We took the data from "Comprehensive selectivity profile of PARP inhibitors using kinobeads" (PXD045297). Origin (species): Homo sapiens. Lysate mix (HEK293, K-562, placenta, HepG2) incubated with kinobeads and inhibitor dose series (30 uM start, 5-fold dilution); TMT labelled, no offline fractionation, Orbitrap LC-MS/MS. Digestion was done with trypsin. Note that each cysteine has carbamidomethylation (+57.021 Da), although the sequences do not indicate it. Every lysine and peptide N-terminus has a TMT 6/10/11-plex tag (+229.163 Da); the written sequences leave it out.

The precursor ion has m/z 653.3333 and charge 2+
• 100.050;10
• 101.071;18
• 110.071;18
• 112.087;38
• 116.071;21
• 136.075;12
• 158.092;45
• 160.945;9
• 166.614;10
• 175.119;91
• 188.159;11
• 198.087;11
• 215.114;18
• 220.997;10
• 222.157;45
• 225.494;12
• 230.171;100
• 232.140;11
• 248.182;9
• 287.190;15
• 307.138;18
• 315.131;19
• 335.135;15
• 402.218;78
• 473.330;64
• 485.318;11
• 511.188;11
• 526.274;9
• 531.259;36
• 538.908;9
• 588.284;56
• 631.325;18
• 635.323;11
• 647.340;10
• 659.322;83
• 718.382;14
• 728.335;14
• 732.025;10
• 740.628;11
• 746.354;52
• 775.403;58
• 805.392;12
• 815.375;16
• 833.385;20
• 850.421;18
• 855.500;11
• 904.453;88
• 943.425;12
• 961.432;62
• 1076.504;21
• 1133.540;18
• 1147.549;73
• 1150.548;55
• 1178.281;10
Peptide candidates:
* GDEGASSQIGR (99%)
Precursor error: -0.2 ppm
Share of listed intensity explained: 63%
Bond coverage: 10 of 10
Species: Homo sapiens
Precursor neutral mass: 1304.652 Da
Termini: one end was not made by the enzyme
Fragment ions:
101.071  imm Q
112.087  imm R-NH3
158.092  y1-NH3
175.119  y1
215.114  y2-NH3
230.171  cleaved tag
232.140  y2
287.190  b1
402.218  b2
531.259  b3
588.284  b4
631.325  a5
647.340  y6
659.322  b5
718.382  y7
728.335  b6-H2O
746.354  b6
775.403  y8
805.392  a7
815.375  b7-H2O
833.385  b7
904.453  y9
943.425  b8-H2O
961.432  b8